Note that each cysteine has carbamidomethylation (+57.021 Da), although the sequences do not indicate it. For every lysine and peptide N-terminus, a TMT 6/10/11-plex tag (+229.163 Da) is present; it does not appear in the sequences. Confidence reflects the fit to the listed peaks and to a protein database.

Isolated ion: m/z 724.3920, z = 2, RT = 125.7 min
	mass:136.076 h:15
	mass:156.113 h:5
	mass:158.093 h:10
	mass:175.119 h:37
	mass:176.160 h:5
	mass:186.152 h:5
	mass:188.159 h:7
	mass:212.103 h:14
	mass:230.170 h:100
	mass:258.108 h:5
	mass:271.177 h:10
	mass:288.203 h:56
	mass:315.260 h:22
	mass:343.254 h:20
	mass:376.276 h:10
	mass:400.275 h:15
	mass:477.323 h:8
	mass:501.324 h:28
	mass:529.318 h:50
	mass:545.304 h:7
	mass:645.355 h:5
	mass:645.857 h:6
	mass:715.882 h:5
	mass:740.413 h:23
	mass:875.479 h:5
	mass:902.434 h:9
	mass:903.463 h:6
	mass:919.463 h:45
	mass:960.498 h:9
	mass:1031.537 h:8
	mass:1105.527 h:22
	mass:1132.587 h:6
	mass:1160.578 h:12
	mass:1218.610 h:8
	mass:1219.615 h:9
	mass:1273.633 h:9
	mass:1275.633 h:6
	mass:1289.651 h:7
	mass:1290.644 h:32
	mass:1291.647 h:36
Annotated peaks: whole tag at 230.170 | y2 at 288.203 | b3 at 529.318 | y8 at 919.463 | y1 at 175.119 | a3 at 501.324 | b5 at 740.413 | a1 at 315.260 | y10 at 1105.527 | b1 at 343.254 | b2 at 400.275 | Imm-Y at 136.076 | internal-PN at 212.103 | b9 at 1160.578 | y2-NH3 at 271.177 | y1-NH3 at 158.093 | b7 at 960.498 | y8-NH3 at 902.434 | b8 at 1031.537 | y5 at 545.304 | a9 at 1132.587 | internal-GAE at 258.108 | prec-NH3 2+ at 715.882
Proposed peptides:
1. LGEPNYGAEIR (99%)
Formula: C61[13C]4H103N16[15N]O20
Precursor mass error: +1.7 ppm
Cleavages seen: 9 of 10
Protein: Versican core protein (VCAN, P13611)
Protein positions: 1912-1922
Species: Homo sapiens
Order not shown by the fragments: P4-N5

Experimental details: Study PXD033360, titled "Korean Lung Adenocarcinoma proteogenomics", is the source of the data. The sample under study is from Homo sapiens. Experimental condition: material: lung tissue; clinical group: never-smoker lung adenocarcinoma without EGFR or ALK alteration; extract: tryptic peptides, high-pH reversed-phase fraction, global proteome; fraction: 7. Cleaved with trypsin. The fragmentation method was HCD, and the measurements were made on Q Exactive.